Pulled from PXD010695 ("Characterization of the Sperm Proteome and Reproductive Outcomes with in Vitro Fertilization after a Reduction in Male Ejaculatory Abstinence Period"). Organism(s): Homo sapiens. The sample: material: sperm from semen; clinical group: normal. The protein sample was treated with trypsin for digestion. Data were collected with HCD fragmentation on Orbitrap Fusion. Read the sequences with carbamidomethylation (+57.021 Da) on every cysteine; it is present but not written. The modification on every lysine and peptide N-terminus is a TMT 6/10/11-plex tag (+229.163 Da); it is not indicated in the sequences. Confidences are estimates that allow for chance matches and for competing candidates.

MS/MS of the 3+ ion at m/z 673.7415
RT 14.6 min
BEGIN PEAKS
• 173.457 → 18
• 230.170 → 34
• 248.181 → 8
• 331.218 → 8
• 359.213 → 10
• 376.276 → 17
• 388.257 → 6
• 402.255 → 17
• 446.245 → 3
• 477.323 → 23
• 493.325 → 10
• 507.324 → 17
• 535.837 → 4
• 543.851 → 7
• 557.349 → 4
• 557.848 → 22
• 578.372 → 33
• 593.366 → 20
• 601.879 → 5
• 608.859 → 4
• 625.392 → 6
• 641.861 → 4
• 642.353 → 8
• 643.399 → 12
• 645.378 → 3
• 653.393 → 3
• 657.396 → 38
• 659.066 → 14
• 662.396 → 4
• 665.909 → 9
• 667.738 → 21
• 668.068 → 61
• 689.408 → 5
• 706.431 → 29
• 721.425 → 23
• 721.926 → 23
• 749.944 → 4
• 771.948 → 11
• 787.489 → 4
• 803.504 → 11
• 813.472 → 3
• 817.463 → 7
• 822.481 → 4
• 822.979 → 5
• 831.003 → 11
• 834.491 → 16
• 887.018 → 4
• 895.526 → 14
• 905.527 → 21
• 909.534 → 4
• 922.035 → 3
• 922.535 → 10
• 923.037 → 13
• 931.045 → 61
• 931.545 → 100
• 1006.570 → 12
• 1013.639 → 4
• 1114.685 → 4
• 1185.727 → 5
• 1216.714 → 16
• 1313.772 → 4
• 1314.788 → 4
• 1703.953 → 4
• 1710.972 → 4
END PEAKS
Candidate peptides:
1) ESKPLTAQQTTK | 0.99
Modified residues: only the fixed ones
Calculated mass: 2018.1980 Da
Backbone bonds with an ion: 10 of 11
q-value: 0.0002
From protein: Fibronectin (FN1, P02751)
Species: Homo sapiens
Order not fixed by the main ion series: P4-L5
Explained peaks:
230.170	intact tag
331.218	a1
359.213	b1
376.276	y1
402.255	b3++
446.245	b2
477.323	y2
507.324	b5++
557.848	b6++
578.372	y3
593.366	b7++
608.859	y9++
657.396	b8++
667.738	parent-H2O+++
668.068	parent-NH3+++
689.408	y4-NH3
706.431	y4
721.425	b9++
721.926	b9++ isotope
771.948	b10++
787.489	y10++
803.504	b3
813.472	b11-H2O++
817.463	y5-NH3
822.481	b11++
822.979	b11++ isotope
831.003	y11++
834.491	y5
905.527	y6
1006.570	y7
1013.639	b5
1114.685	b6
1185.727	b7
1216.714	y9
1313.772	b8